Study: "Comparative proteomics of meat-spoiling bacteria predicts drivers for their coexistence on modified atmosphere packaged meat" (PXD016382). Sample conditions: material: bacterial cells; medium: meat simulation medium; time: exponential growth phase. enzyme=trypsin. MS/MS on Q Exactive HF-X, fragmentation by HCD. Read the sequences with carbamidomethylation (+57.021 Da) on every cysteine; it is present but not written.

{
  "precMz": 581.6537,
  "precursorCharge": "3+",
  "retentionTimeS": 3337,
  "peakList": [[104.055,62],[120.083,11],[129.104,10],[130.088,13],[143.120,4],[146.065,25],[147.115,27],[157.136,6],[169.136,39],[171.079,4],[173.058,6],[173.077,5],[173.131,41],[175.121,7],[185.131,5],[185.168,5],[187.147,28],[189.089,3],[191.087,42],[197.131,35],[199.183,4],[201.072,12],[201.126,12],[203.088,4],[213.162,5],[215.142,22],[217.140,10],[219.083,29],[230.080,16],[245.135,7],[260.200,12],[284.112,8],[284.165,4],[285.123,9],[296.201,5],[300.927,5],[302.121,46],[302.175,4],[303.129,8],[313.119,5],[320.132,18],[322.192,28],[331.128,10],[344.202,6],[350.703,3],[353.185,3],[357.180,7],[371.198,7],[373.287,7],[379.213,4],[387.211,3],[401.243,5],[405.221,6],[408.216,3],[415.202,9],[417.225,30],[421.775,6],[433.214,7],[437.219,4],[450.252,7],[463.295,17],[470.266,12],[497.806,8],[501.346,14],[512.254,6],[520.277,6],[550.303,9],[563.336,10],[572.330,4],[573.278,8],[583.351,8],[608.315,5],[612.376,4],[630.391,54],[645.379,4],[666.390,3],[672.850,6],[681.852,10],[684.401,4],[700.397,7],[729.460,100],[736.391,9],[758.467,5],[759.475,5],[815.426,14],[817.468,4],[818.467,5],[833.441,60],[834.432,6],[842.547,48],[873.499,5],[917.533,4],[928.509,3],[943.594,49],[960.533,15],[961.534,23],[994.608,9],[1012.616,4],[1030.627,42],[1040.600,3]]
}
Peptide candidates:
1. LAPVFADTLN(deam)HLAGFR	90%
Mods: deamidation on N10
Calculated mass: 1741.9152 Da
Precursor mass error: +13.8 ppm
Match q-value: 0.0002
Protein's organism: Carnobacterium maltaromaticum
Order taken from the database: L1-A2, P3-V4, A6-L9
Explained peaks:
322.19 y2
120.08 immonium F
563.34 y5
681.85 y12^2
175.12 y1
700.40 y6
450.25 y4
672.85 y12-H2O^2
157.14 a2
520.28 y14^3
608.32 y11^2
185.13 b2
379.21 y3
408.22 y7^2
350.70 y6^2